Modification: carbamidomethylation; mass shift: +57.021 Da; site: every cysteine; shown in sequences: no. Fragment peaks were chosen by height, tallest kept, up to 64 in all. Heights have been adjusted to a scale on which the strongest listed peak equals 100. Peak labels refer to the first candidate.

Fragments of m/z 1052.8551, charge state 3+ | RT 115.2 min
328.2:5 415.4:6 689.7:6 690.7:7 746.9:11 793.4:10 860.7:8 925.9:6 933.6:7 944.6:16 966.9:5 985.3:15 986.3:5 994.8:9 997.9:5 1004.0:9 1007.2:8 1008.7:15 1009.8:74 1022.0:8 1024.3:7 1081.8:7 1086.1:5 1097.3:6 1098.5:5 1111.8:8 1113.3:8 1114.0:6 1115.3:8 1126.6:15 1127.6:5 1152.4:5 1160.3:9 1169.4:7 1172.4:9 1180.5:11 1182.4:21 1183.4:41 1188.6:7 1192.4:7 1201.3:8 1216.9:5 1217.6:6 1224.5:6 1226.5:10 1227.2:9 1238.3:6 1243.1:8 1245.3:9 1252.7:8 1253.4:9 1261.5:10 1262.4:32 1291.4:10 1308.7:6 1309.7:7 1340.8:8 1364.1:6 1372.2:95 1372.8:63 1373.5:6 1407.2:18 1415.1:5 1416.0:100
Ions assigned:
- 328.2: y(3) +PVL
- 415.4: y(4) +S
- 793.4: y(8)
- 1188.6: y(12)
- 1004.0: y(19)++
- 985.3: b(18)++
- 1182.4: b(22)++
- 1226.5: b(23)++ +S
- 1308.7: y(13)-NH3
- 994.8: y(19)-H2O++
- 1262.4: b(12)-NH3
- 1252.7: b(24)-H2O++
- 1261.5: b(12)-H2O or b(24)++
Peptide matches:
1. DPPM(ox)GCASFTAQVIILNHPGQISAGYSPVL (possible)

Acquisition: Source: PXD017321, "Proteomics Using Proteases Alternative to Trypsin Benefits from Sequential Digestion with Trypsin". The sample was taken from Schizosaccharomyces pombe OY26. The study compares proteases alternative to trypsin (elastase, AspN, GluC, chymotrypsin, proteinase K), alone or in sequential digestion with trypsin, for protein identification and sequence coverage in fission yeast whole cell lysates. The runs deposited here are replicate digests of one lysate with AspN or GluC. Sample details: strain: oy26; material: whole cell lysate; extract: in-gel digest with AspN. Digested with Asp-N. Acquired on LTQ Orbitrap Elite with CID. Fragment masses are of low resolution, good to about 0.5 m/z.